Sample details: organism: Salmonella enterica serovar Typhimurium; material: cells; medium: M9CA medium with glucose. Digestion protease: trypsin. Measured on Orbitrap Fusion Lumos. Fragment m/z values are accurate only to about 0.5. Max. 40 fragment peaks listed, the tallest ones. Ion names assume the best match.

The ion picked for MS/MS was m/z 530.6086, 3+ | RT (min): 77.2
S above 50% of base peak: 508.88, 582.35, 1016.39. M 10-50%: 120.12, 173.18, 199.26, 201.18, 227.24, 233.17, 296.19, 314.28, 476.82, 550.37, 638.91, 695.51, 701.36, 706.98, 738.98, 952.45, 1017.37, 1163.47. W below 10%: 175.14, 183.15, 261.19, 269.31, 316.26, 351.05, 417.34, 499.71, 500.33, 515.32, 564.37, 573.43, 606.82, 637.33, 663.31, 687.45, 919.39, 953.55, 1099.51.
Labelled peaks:
  175.14 y1 +R
  417.34 y3 +LE
  564.37 y4 +M[+15.9949]
  701.36 y5 +H
  351.05 y5(2+)
  919.39 y6 +W[+31.9898]
  1016.39 y7 +P
  508.88 y7(2+)
  1163.47 y8 +F
  582.35 y8(2+)
  638.91 y9(2+) +L
  695.51 y10(2+) +L
  738.98 y11(2+) +S
  201.18 b2 +IS
  314.28 b3 +L
  499.71 y7-H2O(2+)
  573.43 y8-H2O(2+)
  183.15 b2-H2O
  296.19 b3-H2O
  173.18 a2
  120.12 imm(F)
  1017.37 y7 iso1
Best match: ISLLFPW[+31.9898]HM[+15.9949]LER, probability 90%
Modified residues: dioxidation on W7 and oxidation on M9
Chemical formula: C74H112N18O19S
Error: -2.0 ppm
Backbone bonds with an ion: 10 of 11
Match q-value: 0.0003
Residues whose order the peaks leave open: L10-E11